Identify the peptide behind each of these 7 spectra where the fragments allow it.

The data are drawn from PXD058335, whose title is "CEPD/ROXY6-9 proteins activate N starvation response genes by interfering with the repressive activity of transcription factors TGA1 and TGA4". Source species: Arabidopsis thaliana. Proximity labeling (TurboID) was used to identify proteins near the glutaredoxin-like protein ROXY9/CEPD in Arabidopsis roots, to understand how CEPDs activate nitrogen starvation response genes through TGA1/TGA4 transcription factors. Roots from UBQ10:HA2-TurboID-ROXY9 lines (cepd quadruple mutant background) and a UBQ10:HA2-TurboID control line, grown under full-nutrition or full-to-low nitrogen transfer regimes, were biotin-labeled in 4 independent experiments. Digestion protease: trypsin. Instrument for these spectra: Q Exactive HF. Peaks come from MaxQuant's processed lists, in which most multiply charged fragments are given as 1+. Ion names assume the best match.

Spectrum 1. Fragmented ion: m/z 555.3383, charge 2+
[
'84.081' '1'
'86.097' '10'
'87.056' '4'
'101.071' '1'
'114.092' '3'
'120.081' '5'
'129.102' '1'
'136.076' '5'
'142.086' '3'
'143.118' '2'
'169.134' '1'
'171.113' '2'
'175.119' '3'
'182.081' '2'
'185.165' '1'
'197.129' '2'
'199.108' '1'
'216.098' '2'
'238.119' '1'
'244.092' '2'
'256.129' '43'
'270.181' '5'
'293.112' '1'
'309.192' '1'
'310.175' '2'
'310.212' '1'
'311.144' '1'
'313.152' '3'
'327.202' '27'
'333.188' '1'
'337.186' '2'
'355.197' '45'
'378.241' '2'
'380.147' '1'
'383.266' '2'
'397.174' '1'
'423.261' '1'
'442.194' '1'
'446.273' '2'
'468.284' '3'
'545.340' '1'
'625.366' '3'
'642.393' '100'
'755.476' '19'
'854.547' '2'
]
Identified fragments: 175.12 is y1 | 333.19 is y3 | 446.27 is y4 | 545.34 is y5 | 642.39 is y6 | 755.48 is y7 | 378.24 is y7 2+ | 854.55 is y8 | 142.09 is b1 | 256.13 is b2 | 355.20 is b3 | 468.28 is b4 | 625.37 is y6-NH3 | 238.12 is b2-H2O | 337.19 is b3-H2O | 114.09 is a1 | 327.20 is a3 | 169.13 is int PV-CO | 197.13 is int PV | 310.21 is int VIP | 86.10 is imm L/I | 87.06 is imm N
Candidate: [+27.9949]-INVIPVLASR
Conf.: 0.55
Also possible: [+27.9949]-LNVIPVLASR, probability 0.30
The I/L forms fit the peaks equally well.

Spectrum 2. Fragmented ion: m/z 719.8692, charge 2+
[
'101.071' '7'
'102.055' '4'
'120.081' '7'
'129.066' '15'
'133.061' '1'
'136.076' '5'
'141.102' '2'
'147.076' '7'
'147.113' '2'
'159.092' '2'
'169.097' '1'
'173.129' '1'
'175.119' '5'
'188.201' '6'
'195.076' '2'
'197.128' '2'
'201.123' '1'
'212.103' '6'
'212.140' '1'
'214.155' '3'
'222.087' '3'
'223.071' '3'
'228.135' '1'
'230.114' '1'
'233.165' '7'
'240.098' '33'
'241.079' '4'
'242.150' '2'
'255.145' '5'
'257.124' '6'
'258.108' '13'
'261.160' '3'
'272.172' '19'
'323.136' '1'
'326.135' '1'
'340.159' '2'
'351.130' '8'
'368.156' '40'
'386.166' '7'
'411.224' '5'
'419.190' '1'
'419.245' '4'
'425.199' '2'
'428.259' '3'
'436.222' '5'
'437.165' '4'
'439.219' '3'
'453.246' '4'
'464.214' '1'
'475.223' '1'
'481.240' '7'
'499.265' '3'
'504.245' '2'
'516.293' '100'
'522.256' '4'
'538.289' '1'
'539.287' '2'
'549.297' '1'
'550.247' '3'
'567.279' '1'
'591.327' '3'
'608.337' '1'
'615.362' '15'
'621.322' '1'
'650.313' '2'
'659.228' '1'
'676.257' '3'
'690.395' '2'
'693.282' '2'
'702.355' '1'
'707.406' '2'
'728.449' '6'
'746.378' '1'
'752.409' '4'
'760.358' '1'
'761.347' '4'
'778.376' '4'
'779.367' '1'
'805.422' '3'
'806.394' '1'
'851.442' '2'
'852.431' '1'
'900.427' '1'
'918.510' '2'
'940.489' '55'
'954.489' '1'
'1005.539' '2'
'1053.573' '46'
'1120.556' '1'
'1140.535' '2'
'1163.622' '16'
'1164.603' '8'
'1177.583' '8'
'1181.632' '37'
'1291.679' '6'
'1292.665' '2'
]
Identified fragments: 175.12 is y1 | 272.17 is y2 | 419.25 is y3 | 516.29 is y4 | 615.36 is y5 | 728.45 is y6 | 940.49 is y8 | 1053.57 is y9 | 1181.63 is y10 | 258.11 is b2 | 386.17 is b3 | 255.15 is y2-NH3 | 499.27 is y4-NH3 | 1163.62 is y10-H2O | 1164.60 is y10-NH3 | 1291.68 is y11-H2O | 1292.67 is y11-NH3 | 240.10 is b2-H2O | 241.08 is b2-NH3 | 368.16 is b3-H2O | 481.24 is b4-H2O | 693.28 is b6-H2O | 102.06 is a1 | 230.11 is a2 | 197.13 is int VP | 214.16 is int QI-CO | 242.15 is int QI | 257.12 is int QQ | 326.14 is int IDD[-18.0106] | 439.22 is int IDD[-18.0106]L | 101.07 is imm Q | 120.08 is imm F
Candidate: EQQIDD[-18.0106]LVPFPR
Conf.: 0.50
Also possible: EQQID[-18.0106]DLVPFPR, probability 0.40
The doubt is over which residue is modified.

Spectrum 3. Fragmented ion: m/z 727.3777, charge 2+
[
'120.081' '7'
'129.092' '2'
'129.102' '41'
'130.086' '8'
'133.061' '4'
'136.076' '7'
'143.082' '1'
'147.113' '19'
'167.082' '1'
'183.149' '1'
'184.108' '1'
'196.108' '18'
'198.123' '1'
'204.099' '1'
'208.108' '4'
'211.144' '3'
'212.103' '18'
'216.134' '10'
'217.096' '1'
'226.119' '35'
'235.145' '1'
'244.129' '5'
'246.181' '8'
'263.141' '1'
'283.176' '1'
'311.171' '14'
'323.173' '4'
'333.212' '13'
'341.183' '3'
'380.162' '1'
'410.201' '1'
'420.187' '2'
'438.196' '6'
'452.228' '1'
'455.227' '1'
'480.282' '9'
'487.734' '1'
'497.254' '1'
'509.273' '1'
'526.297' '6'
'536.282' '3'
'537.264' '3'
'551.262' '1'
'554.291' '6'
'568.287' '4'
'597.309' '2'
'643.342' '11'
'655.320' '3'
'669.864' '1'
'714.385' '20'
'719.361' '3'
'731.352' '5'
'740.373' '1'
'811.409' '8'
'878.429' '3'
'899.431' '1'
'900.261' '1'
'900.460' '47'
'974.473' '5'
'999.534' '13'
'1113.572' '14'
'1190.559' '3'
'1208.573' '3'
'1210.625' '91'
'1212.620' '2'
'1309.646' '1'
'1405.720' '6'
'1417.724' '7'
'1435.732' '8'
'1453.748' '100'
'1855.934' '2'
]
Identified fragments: 147.11 is y1 | 246.18 is y2 | 333.21 is y3 | 480.28 is y4 | 643.34 is y5 | 714.39 is y6 | 900.46 is y7 | 999.53 is y8 | 1113.57 is y9 | 1210.63 is y10 | 669.86 is y11 2+ | 244.13 is b2 | 341.18 is b3 | 455.23 is b4 | 554.29 is b5 | 740.37 is b6 | 811.41 is b7 | 974.47 is b8 | 1208.57 is b10 | 129.10 is y1-H2O | 130.09 is y1-NH3 | 226.12 is b2-H2O | 323.17 is b3-H2O | 438.20 is b4-NH3 | 536.28 is b5-H2O | 537.26 is b5-NH3 | 1190.56 is b10-H2O | 216.13 is a2 | 526.30 is a5 | 1453.75 is precursor | 184.11 is int PN-CO | 212.10 is int PN | 311.17 is int PNV | 497.25 is int PNVW | 568.29 is int PNVWA | 731.35 is int PNVWAY | 120.08 is imm F | 136.08 is imm Y
Candidate: [+27.9949]-SKPNVWAYFSVK
Conf.: 0.85
Also possible: S[+27.9949]KPNVWAYFSVK, probability 0.05
The doubt is over which residue is modified.
Error: +0.5 ppm
Share of listed intensity explained: 86%
Order not shown by the fragments: none

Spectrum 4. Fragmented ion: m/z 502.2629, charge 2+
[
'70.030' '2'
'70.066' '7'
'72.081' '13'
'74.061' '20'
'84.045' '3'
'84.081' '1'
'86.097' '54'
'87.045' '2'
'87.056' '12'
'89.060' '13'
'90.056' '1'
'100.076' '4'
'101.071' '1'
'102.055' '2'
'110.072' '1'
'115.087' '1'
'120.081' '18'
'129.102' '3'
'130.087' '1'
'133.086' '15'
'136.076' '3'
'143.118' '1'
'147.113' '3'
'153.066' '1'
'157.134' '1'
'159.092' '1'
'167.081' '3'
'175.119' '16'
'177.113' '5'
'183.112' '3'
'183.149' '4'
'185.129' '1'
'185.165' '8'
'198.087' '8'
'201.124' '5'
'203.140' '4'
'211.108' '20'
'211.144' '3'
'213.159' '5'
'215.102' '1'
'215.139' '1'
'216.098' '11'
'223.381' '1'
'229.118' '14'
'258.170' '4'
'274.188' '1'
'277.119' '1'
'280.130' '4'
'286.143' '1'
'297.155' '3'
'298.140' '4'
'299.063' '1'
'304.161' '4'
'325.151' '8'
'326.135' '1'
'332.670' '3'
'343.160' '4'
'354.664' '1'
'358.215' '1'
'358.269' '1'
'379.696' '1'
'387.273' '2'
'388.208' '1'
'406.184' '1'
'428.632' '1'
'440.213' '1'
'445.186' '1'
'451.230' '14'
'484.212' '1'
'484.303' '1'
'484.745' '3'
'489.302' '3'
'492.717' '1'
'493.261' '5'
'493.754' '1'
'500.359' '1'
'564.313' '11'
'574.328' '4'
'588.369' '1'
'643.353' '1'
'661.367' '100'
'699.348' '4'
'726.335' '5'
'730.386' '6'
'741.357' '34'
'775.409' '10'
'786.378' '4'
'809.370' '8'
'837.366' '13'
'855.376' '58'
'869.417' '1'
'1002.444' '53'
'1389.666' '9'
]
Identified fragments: 175.12 is y1 | 304.16 is y2 | 451.23 is y3 | 564.31 is y4 | 661.37 is y5 | 775.41 is y6 | 388.21 is y6 2+ | 229.12 is b2 | 343.16 is b3 | 440.21 is b4 | 643.35 is y5-H2O | 379.70 is y6-NH3 2+ | 211.11 is b2-H2O | 325.15 is b3-H2O | 326.14 is b3-NH3 | 100.08 is a1 | 201.12 is a2 | 493.26 is precursor-H2O 2+ | 493.75 is precursor-NH3 2+ | 183.15 is int PL-CO | 198.09 is int TN-H2O | 211.14 is int PL | 216.10 is int TN | 277.12 is int FE | 358.22 is int PLF | 70.07 is imm P | 72.08 is imm V | 74.06 is imm T | 84.05 is imm E-H2O | 86.10 is imm L/I | 87.06 is imm N | 102.06 is imm E | 120.08 is imm F
Candidate: [+27.9949]-VTNPLFER
Conf.: 0.75
Also possible: VT[+27.9949]NPLFER, probability 0.15
The doubt is over which residue is modified.

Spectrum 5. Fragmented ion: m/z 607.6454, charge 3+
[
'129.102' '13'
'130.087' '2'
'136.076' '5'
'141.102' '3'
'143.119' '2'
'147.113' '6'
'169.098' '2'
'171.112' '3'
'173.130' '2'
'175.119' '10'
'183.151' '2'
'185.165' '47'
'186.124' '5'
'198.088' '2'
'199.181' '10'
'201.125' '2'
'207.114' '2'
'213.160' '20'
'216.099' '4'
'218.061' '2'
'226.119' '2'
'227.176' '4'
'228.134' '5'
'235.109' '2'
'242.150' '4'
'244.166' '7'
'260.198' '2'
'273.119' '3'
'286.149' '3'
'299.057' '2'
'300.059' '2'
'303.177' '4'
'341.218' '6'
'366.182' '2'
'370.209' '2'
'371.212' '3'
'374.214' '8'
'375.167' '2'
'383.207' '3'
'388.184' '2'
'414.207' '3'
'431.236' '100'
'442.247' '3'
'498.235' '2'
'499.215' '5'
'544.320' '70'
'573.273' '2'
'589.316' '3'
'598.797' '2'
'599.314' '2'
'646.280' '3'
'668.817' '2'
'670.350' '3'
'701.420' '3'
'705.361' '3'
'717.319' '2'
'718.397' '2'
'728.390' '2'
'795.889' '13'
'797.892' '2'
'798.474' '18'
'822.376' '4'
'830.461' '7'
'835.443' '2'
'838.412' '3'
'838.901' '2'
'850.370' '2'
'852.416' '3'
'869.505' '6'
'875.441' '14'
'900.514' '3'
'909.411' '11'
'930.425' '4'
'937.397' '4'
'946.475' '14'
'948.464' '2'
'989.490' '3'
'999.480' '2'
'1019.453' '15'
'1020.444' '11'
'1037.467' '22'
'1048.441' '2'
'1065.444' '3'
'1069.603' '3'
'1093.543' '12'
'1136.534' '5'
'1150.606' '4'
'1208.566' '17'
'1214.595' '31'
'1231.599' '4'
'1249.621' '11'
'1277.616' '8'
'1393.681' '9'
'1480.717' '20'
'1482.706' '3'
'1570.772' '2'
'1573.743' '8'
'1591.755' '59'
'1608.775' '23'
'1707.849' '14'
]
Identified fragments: 175.12 is y1 | 303.18 is y2 | 374.21 is y3 | 431.24 is y4 | 544.32 is y5 | 875.44 is y8 | 946.48 is y9 | 1093.54 is y10 | 1208.57 is y11 | 1393.68 is y13 | 1480.72 is y14 | 1608.78 is y15 | 1707.85 is y16 | 213.16 is b2 | 341.22 is b3 | 728.39 is b7 | 1277.62 is b12 | 286.15 is y2-NH3 | 414.21 is y4-NH3 | 1591.76 is y15-NH3 | 795.89 is y15-H2O 2+ | 185.17 is a2 | 1249.62 is a12 | 143.12 is int LG-CO | 171.11 is int LG | 186.12 is int GK | 198.09 is int QS-H2O | 207.11 is int SF-CO | 216.10 is int QS | 228.13 is int VQ | 235.11 is int SF | 242.15 is int LGA | 273.12 is int QSG | 370.21 is int LGAQ | 388.18 is int SGKD
Candidate: IVQSGKDFAD[-18.0106]SFLGAQR
Conf.: 0.80
Also possible: IVQSGKDFADS[-18.0106]FLGAQR, probability 0.10
The doubt is over which residue is modified.

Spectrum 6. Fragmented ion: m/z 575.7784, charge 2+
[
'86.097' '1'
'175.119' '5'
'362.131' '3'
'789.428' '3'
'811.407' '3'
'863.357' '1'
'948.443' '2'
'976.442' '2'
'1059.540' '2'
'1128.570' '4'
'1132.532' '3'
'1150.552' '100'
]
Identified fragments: 175.12 is y1 | 863.36 is b7 | 976.44 is b8 | 948.44 is y8-H2O | 1150.55 is precursor | 86.10 is imm L/I
Candidate: [+27.9949]-REEM[+15.9949]SSVLR
Conf.: 0.30

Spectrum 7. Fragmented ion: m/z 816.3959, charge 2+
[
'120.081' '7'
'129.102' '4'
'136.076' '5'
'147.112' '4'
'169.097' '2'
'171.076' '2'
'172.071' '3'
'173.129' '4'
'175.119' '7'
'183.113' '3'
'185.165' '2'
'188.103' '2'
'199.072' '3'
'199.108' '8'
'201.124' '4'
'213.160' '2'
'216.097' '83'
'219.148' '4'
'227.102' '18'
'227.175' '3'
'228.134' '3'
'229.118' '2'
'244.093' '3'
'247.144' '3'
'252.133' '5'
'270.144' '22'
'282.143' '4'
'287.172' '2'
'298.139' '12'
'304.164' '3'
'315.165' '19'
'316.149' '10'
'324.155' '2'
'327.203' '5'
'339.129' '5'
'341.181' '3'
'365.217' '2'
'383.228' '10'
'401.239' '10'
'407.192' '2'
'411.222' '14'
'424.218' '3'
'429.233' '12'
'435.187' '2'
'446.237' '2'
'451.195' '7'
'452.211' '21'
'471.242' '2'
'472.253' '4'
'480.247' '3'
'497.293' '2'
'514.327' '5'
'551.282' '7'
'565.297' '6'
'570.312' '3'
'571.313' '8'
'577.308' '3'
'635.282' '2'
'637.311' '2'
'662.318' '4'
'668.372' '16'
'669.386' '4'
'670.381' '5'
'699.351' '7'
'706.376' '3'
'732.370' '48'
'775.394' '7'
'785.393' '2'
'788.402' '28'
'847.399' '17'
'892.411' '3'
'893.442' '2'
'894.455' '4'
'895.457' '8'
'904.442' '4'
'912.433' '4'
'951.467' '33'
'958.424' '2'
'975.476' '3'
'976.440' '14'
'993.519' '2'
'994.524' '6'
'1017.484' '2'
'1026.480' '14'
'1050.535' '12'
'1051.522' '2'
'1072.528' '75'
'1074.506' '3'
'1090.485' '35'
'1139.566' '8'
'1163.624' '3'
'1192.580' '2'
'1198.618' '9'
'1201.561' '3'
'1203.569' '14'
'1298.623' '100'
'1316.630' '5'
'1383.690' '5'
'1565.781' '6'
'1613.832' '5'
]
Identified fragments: 175.12 is y1 | 304.16 is y2 | 451.20 is y3 | 732.37 is y6 | 847.40 is y7 | 976.44 is y8 | 1090.49 is y9 | 1203.57 is y10 | 1316.63 is y11 | 201.12 is b2 | 316.15 is b3 | 429.23 is b4 | 785.39 is b7 | 668.37 is y6-CH4SO | 958.42 is y8-H2O | 1026.48 is y9-CH4SO | 1139.57 is y10-CH4SO | 1298.62 is y11-H2O | 183.11 is b2-H2O | 298.14 is b3-H2O | 411.22 is b4-H2O | 173.13 is a2 | 401.24 is a4
Candidate: LSS[+27.9949]LLNEDPAIM[+15.9949]ER
Conf.: 0.60
Also possible: [+27.9949]-LSSLLNEDPAIM[+15.9949]ER, probability 0.25; LS[+27.9949]SLLNEDPAIM[+15.9949]ER, probability 0.05
The doubt is over which residue is modified.